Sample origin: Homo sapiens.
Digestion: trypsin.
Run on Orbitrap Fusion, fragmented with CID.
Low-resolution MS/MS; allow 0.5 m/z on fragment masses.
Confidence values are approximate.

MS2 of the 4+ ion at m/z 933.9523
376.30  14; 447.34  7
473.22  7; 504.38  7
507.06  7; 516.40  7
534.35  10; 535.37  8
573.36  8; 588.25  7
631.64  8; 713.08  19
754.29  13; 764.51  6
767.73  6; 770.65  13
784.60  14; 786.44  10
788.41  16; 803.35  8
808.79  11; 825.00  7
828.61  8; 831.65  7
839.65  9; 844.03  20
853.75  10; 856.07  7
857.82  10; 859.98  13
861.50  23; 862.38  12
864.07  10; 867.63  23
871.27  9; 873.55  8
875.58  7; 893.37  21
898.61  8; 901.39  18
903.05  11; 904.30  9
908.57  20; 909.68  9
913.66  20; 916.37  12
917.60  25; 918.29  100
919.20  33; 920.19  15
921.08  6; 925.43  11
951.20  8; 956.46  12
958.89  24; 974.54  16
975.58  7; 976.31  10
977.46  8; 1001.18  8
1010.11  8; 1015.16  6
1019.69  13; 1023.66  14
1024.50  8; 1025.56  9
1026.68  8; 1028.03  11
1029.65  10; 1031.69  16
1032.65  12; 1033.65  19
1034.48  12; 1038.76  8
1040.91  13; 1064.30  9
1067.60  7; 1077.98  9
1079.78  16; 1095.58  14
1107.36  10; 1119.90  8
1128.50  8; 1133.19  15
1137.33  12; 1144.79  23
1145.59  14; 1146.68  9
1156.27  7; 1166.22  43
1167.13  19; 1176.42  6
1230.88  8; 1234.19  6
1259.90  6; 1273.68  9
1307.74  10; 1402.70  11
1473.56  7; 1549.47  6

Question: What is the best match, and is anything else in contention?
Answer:
  (+229.16)-VTGNEMLGLEEGDLEDDFDPAQHDQLMQK(+229.16) (0.99)

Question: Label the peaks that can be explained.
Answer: y18++ 1166.22, b6 861.50, b9 1144.79, y12++ 844.03, y10++ 713.08, b7 974.54, b8 1031.69, y1 376.30, y15++ 1023.66, b9 M+1 1145.59, y11++ 770.65, b6 M+1 862.38, b8 M+1 1032.65, b11 1402.70, y20+++ 864.07, b10 1273.68, y2 504.38, b7 M+1 975.58